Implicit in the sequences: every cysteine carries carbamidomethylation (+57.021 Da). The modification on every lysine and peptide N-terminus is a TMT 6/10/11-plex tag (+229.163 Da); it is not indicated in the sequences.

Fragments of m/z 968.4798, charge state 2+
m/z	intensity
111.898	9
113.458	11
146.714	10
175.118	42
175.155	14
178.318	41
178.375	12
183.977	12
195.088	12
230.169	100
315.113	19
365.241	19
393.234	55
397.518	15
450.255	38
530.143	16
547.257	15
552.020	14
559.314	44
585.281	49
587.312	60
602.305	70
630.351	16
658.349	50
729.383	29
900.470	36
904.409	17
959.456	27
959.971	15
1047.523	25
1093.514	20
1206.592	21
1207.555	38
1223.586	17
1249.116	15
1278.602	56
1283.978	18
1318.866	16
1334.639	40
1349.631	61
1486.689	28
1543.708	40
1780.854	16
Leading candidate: YGHAACFGLQPGCLR [99%]
Chemical formula: C82[13C]4H131N24[15N]O22S2 | Error: +0.2 ppm | Explained intensity: 80% | Protein match: Thimet oligopeptidase (THOP1, P52888) | Position in protein: 422-436 | Observed mass: 1934.945 Da | Stretches of unproven order: P11-L14
Peak assignments: 175.118 is y1 +R; 602.305 is y5; 900.470 is y8 +GLQ; 1047.523 is y9 +F; 1207.555 is y10 +C; 1278.602 is y11 +A; 1349.631 is y12 +A; 1486.689 is y13 +H; 1543.708 is y14 +G; 393.234 is b1 +Y; 450.255 is b2 +G; 587.312 is b3 +H; 658.349 is b4 +A; 729.383 is b5 +A; 1093.514 is b8 +CFG; 547.257 is b8 2+; 1206.592 is b9 +L; 1334.639 is b10 +Q; 585.281 is y5-NH3; 365.241 is a1; 559.314 is a3; 630.351 is a4; 959.456 is p-H2O 2+; 959.971 is p-NH3 2+; 195.088 is internal-GH; 315.113 is internal-PGC; 230.169 is intact tag

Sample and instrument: The sample material stems from Homo sapiens. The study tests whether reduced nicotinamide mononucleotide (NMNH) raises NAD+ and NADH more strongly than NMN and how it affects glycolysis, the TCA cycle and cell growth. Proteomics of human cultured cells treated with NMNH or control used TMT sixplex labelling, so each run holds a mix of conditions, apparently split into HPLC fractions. Sample details: material: cultured cells. Cleavage enzyme: trypsin. The measurements used Orbitrap Fusion Lumos as the mass spectrometer and HCD for fragmentation.